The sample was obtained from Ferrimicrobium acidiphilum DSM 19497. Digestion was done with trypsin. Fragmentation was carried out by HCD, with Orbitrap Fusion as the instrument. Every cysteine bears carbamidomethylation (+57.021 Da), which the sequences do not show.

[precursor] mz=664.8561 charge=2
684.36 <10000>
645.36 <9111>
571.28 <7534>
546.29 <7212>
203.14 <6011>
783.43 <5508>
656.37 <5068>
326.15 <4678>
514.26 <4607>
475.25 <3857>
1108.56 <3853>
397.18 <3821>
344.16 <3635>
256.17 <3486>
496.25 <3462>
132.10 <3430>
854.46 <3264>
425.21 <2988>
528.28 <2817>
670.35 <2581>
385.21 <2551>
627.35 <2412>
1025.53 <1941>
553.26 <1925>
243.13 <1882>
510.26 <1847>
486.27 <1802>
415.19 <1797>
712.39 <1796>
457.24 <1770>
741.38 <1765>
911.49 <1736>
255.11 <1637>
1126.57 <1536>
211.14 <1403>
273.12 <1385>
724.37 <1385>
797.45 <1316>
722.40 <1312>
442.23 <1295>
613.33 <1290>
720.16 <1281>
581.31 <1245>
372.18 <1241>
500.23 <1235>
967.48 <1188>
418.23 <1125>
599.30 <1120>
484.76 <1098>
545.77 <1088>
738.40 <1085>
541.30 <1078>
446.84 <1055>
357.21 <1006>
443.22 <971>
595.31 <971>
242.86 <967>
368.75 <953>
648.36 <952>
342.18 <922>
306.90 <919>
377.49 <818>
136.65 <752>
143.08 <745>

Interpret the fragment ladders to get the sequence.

Precursor m/z 664.8561, charge 2+, neutral mass 1327.698 Da.

y series | from C-terminus | start H2O + H+ (19.018):
y1 132.10: +113.08 = L/I
y2 203.14: +71.04 = A
y ion 418.23: +215.09 = a gap consistent with N + T, or Q + S
y ion 475.25: +57.02 = G
y ion 546.29: +71.04 = A
y ion 645.36: +99.07 = V
Last y ion to whole peptide (MH+): 683.34 = a gap, left open

b ladder, read from the N-terminal end, beginning with a proton (1.007):
b2 143.08: +142.07 = a mass that would fit A + A
b3 256.17: +113.09 = L/I
b4 385.21: +129.04 = E
b ion 571.28: +186.07 = a gap consistent with W, or A + D, or E + G
b ion 684.36: +113.08 = L/I
b ion 783.43: +99.07 = V
b ion 854.46: +71.03 = A
b ion 911.49: +57.03 = G
b ion 1025.53: +114.04 = a mass that would fit N, or G + G
b ion 1126.57: +101.04 = T
How far from the last b ion to MH+ minus water? 184.12 = a gap consistent with A + L/I

What the steps support is <gap 142.07>LE<gap 186.07>LVAG<gap 114.04>TAL; they leave the rest open. L stands for leucine or isoleucine, which have the same mass.

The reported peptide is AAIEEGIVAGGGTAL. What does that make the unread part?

142.07 Da is AA, whose residues add up to 142.074.
186.07 Da is EG, whose residues add up to 186.064.
114.04 Da is GG, whose residues add up to 114.043.
The whole peptide comes to 1327.698 Da, against 1327.698 measured.

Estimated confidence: 0.99
Explained peaks:
* 132.10 = y1
* 143.08 = b2
* 203.14 = y2
* 243.13 = IE internal
* 256.17 = b3
* 273.12 = GGGT internal
* 357.21 = a4
* 372.18 = IEE internal
* 385.21 = b4
* 418.23 = y5
* 457.24 = y6-H2O
* 475.25 = y6
* 528.28 = y7-H2O
* 546.29 = y7
* 553.26 = b6-H2O
* 571.28 = b6
* 627.35 = y8-H2O
* 645.36 = y8
* 656.37 = a7
* 684.36 = b7
* 783.43 = b8
* 797.45 = y10-H2O
* 854.46 = b9
* 911.49 = b10
* 1025.53 = b12
* 1108.56 = b13-H2O
* 1126.57 = b13